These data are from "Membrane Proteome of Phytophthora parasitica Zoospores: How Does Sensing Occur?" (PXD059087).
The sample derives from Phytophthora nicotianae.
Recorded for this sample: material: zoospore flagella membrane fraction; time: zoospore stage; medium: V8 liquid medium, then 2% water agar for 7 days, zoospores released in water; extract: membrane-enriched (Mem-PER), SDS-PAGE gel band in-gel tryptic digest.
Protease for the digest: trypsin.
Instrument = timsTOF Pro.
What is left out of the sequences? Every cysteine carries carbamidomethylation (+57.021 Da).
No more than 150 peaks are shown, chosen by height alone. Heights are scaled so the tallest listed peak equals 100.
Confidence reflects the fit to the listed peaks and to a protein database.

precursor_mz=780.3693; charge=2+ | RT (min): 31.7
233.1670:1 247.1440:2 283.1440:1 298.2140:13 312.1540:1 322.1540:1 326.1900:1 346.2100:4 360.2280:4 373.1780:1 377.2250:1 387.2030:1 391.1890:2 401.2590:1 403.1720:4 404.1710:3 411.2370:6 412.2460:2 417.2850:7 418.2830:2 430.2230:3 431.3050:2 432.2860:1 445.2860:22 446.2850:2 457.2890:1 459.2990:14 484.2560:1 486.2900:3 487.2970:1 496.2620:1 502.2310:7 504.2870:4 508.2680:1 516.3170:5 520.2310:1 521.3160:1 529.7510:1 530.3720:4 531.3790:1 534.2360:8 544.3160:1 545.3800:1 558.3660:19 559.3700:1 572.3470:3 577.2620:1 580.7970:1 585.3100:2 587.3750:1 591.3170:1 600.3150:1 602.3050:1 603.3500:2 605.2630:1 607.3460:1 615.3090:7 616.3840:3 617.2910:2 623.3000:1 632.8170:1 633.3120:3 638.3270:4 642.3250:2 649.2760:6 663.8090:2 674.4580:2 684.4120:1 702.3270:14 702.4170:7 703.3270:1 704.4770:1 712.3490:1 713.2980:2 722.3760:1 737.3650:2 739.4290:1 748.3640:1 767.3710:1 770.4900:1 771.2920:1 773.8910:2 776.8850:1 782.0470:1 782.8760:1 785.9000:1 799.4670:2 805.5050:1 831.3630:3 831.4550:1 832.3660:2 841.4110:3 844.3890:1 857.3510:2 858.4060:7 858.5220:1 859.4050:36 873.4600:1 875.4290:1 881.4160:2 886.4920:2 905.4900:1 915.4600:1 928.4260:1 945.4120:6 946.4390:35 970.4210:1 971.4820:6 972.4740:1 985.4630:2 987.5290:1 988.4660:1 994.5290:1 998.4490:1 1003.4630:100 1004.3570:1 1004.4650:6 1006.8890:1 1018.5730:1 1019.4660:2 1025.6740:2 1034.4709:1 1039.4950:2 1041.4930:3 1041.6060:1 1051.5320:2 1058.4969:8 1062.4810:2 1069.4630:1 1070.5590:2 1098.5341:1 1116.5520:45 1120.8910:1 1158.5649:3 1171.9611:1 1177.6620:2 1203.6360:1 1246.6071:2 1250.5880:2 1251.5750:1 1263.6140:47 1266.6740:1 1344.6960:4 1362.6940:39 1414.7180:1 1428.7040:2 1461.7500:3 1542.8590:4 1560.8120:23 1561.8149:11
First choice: (ac)-SLCVLNEPAPDM(ox)R
Reliability: 0.90
Not ruled out: none in contention
Mods: acetylation on the N-terminus and oxidation on M12 | Calculated monoisotopic mass: 1558.7120 Da | Matched intensity: 11% | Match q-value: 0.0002 | Neutral mass: 1558.724 Da | Residues whose order the peaks leave open: S1-C3, P10-D11, M12-R13
Interpreted peaks: y(2) (322.15), b(3) (403.17), b(4) (502.23), y(9)(2+) (529.75), y(4) (534.24), y(5) (605.26), b(5) (615.31), y(6)-CH4SO (638.33), y(6) (702.33), y(6) iso1 (703.33), b(6)-NH3 (712.35), precursor-CH4SO(2+) (748.36), y(7)-CH4SO (767.37), y(7) (831.36), y(7) iso1 (832.37), b(7) (858.41), y(8)-CH4SO (881.42), y(8) (945.41), y(9) (1058.50)
Probably co-isolated: VVVFIGSPIEEDEK, 2+, precursor 780.92. Ions: b(3) (298.21), b(5) (558.37), b(7) (702.42), y(7) (859.41), y(8) (946.44), y(9) (1003.46), b(10) (1041.61), y(10) (1116.55), y(11) (1263.61), b(13) (1414.72), y(13) (1461.75)